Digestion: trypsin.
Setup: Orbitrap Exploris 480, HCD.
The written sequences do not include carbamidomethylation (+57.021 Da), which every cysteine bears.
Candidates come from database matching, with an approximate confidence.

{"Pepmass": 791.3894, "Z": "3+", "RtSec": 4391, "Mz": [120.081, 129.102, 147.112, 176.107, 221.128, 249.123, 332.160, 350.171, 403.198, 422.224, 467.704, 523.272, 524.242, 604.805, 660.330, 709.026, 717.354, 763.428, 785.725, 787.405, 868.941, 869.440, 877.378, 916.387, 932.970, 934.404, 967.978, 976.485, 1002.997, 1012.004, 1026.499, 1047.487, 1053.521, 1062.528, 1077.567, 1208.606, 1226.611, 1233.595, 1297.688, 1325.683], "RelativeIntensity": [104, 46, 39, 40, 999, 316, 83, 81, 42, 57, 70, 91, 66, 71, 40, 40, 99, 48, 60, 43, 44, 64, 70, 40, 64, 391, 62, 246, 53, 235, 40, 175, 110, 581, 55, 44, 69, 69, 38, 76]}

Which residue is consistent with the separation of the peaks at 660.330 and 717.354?
The difference is 57.024, which corresponds to glycine (G), residue mass 57.021.

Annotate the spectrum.
221.128 = a2+; 1062.528 = y20++; 934.404 = y9+; 249.123 = b2+; 976.485 = y18++; 1012.004 = y19++; 1047.487 = y10+; 1053.521 = y20-H2O++; 120.081 = immonium F; 717.354 = y7+; 523.272 = y5+; 332.160 = b3-H2O+; 350.171 = b3+; 1325.683 = b12+; 604.805 = b11-H2O++; 467.704 = y9++; 877.378 = y8+; 1226.611 = b11+; 1233.595 = y12+; 524.242 = y10++; 932.970 = y17++; 869.440 = y16++ 13C; 967.978 = y18-NH3++; 422.224 = y4+; 1002.997 = y19-H2O++; 129.102 = y1-H2O+; 868.941 = y16++; 1208.606 = b11-H2O+; 787.405 = y15++; 403.198 = b4-H2O+; 660.330 = y6+; 916.387 = y9-H2O+; 1026.499 = b9+; 147.112 = y1+; 1297.688 = a12+

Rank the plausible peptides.
1) TFTASQYRALSVLGCGHTSSTK (fairly confident)

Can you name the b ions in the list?
b2, b3, b9, b11 and b12.

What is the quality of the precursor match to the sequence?
Error -5.3 ppm vs. calculated m/z 791.3936.

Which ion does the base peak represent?
At m/z 221.128: a2+, corresponding to the first 2 residues (TF), charge 1+, minus CO.